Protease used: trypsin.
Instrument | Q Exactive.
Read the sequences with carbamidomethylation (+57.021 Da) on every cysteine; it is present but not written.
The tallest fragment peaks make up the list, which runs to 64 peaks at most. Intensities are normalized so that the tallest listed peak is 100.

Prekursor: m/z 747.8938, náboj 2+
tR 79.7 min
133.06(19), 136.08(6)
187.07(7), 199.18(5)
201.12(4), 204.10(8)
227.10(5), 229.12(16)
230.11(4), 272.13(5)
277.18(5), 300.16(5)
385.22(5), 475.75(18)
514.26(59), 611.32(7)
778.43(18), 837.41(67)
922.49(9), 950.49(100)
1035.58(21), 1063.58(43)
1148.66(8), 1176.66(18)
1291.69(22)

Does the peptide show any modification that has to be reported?
Negative.

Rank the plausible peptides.
1. DRLEPPELILDAN [0.99]

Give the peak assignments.
- y1, 133.06
- y2-17, 187.07
- internal-LD-28, 201.12
- y2, 204.10
- internal-EP, 227.10
- internal-LD, 229.12
- b2, 272.13
- internal-LDA, 300.16
- b3, 385.22
- b8^2, 475.75
- b4, 514.26
- b5, 611.32
- b7, 837.41
- a8, 922.49
- b8, 950.49
- a9, 1035.58
- b9, 1063.58
- a10, 1148.66
- b10, 1176.66
- b11, 1291.69

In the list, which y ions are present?
y1 and y2.

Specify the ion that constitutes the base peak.
The signal at m/z 950.49 corresponds to b8, namely the first 8 residues (DRLEPPEL), charge 1+.